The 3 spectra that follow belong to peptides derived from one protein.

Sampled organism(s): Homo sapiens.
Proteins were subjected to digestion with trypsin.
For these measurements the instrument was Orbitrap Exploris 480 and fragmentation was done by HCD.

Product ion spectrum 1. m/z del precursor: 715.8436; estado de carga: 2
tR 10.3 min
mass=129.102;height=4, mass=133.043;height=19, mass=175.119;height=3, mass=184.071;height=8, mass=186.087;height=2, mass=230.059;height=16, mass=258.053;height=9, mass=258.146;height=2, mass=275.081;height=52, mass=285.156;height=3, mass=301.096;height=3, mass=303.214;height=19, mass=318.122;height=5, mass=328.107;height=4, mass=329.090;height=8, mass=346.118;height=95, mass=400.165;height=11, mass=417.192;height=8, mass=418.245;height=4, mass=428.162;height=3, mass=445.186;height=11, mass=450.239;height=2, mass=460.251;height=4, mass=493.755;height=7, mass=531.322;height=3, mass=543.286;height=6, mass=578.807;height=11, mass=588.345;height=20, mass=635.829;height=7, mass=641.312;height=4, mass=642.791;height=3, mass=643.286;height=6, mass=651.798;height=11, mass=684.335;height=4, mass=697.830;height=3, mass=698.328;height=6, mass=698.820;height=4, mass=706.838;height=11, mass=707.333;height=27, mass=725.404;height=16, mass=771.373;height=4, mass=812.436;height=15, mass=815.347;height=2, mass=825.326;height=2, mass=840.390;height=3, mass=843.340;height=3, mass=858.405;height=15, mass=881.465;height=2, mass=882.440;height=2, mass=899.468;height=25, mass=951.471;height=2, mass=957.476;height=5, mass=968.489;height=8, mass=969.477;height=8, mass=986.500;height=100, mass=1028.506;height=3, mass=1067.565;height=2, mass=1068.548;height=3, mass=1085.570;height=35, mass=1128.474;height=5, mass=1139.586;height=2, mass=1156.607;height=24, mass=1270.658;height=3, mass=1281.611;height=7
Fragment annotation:
  303.214 y2 +RK
  418.245 y3 +D
  531.322 y4 +L
  588.345 y5 +G
  725.404 y6 +H
  812.436 y7 +S
  899.468 y8 +S
  450.239 y8^2+
  986.500 y9 +S
  493.755 y9^2+
  1085.570 y10 +V
  543.286 y10^2+
  1156.607 y11 +A
  578.807 y11^2+
  1270.658 y12 +N
  635.829 y12^2+
  275.081 b2 +C[+57.0215]N
  346.118 b3 +A
  445.186 b4 +V
  843.340 b8
  1128.474 b11 +GLD
  642.791 b12^2+ +R
  129.102 y1-H2O
  881.465 y8-H2O
  882.440 y8-NH3
  968.489 y9-H2O
  969.477 y9-NH3
  1067.565 y10-H2O
  1068.548 y10-NH3
  1139.586 y11-NH3
  258.053 b2-NH3
  328.107 b3-H2O
  329.090 b3-NH3
  428.162 b4-NH3
  825.326 b8-H2O
  133.043 a1
  318.122 a3
  417.192 a4
  815.347 a8
  706.838 precursor-H2O^2+
  707.333 precursor-NH3^2+
  186.087 int NA
  258.146 int AVS
  285.156 int NAV
Best hit: C[+57.0215]NAVSSSHGLDRK (high, 99%)

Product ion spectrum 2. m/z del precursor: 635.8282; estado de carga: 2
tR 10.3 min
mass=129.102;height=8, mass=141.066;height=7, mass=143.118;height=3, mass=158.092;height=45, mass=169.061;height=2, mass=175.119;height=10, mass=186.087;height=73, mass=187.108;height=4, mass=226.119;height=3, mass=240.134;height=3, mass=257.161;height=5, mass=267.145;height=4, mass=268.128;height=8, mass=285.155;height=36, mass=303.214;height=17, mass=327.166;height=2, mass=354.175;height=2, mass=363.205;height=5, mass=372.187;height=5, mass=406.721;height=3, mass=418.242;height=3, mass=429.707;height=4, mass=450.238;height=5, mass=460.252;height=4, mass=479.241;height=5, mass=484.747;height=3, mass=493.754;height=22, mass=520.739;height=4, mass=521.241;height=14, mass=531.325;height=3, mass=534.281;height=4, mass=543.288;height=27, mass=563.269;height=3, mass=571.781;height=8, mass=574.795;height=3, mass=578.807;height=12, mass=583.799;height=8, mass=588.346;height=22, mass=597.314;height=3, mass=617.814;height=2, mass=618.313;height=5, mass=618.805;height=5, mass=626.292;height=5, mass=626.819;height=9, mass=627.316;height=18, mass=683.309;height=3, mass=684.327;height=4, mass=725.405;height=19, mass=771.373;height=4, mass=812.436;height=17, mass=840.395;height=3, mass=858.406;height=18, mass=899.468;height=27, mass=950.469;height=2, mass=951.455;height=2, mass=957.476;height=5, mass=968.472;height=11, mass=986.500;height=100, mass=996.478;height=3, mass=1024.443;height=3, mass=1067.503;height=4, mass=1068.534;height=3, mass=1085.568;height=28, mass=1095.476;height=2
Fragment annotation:
  303.214 y2 +RK
  418.242 y3 +D
  531.325 y4 +L
  588.346 y5 +G
  725.405 y6 +H
  363.205 y6^2+
  812.436 y7 +S
  406.721 y7^2+
  899.468 y8 +S
  450.238 y8^2+
  986.500 y9 +S
  493.754 y9^2+
  1085.568 y10 +V
  543.288 y10^2+
  578.807 y11^2+ +A
  186.087 b2 +NA
  285.155 b3 +V
  372.187 b4 +S
  683.309 b7 +SSH
  129.102 y1-H2O
  484.747 y9-H2O^2+
  1068.534 y10-NH3
  534.281 y10-H2O^2+
  169.061 b2-NH3
  267.145 b3-H2O
  268.128 b3-NH3
  354.175 b4-H2O
  158.092 a2
  257.161 a3
  626.819 precursor-H2O^2+
  627.316 precursor-NH3^2+
  187.108 int VS
Best hit: NAVSSSHGLDRK (high, 99%)

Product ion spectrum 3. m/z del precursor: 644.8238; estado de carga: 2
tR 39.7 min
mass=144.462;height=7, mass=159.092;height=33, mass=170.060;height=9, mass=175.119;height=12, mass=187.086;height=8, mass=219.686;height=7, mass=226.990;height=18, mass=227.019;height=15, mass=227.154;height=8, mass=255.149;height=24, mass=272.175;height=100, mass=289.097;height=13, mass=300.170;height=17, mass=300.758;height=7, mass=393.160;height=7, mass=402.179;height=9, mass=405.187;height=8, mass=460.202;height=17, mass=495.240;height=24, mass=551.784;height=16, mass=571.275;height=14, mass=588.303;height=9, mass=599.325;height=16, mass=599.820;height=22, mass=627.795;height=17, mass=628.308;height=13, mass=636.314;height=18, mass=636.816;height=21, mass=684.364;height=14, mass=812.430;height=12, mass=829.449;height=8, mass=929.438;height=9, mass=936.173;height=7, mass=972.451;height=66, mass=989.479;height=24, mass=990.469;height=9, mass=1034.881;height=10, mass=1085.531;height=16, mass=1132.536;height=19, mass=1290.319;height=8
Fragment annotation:
  175.119 y1 +R
  272.175 y2 +P
  588.303 y4 +C[+57.0215]R
  829.449 y6 +QI
  989.479 y7 +C[+57.0215]
  495.240 y7^2+
  551.784 y8^2+ +I
  300.170 b2 +WI
  460.202 b3 +C[+57.0215]
  255.149 y2-NH3
  571.275 y4-NH3
  684.364 y5-NH3
  812.430 y6-NH3
  972.451 y7-NH3
  1085.531 y8-NH3
  636.314 precursor-NH3^2+
  289.097 int C[+57.0215]Q
  402.179 int IC[+57.0215]Q
  159.092 Imm-W
  636.816 precursor-NH3^2+ isotope
Best hit: WIC[+57.0215]QIC[+57.0215]RPR (high, 99%)

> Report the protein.
Histone acetyltransferase KAT6A (KAT6A, Q92794).